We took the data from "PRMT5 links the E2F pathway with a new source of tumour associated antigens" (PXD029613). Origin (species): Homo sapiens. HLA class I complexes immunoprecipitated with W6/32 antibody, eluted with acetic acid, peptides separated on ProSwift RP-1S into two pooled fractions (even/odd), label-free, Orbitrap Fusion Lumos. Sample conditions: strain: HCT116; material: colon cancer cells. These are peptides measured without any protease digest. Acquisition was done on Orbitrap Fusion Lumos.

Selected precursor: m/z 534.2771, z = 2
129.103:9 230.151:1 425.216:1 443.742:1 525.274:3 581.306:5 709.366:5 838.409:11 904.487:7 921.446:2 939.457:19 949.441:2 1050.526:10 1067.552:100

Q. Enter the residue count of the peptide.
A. 9 residues long.

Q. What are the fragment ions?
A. y3 +SRY at 425.216, y5 +GV at 581.306, y6 +Q at 709.366, y7 +E at 838.409, y8 +T at 939.457, b2 +KT at 230.151, b8^2 at 443.742, y8-18 at 921.446, parent-18^2 at 525.274, parent at 1067.552

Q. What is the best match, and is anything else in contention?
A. KTEQGVSRY
Confidence: 0.99

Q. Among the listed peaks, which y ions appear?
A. y3, y5, y6, y7 and y8.

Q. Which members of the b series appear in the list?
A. b2 and b8.

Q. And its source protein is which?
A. Receptor-type tyrosine-protein phosphatase U (PTPRU, Q92729), residues 440 to 448.